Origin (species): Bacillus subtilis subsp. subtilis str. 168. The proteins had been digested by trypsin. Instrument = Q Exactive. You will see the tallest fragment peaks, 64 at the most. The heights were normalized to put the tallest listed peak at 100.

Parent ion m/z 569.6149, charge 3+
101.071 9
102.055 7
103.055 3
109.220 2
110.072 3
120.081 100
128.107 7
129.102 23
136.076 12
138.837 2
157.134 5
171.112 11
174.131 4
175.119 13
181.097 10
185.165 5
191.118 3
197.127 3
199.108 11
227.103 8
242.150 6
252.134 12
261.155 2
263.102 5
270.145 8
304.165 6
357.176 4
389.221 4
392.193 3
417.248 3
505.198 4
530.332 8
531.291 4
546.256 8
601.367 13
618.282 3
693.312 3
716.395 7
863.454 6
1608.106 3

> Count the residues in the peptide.
It contains 14 residues.

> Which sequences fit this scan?
- M(+15.99)LEDLPEFDALLER, very high

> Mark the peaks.
mz,ion
175.12,y1
304.17,y2
417.25,y3
530.33,y4
601.37,y5
716.40,y6
505.20,b4
618.28,b5
197.13,b2-CH4SO
199.11,internal PE-CO
227.10,internal PE
263.10,internal FD
102.06,E immonium
120.08,F immonium

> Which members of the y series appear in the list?
y1, y2, y3, y4, y5 and y6.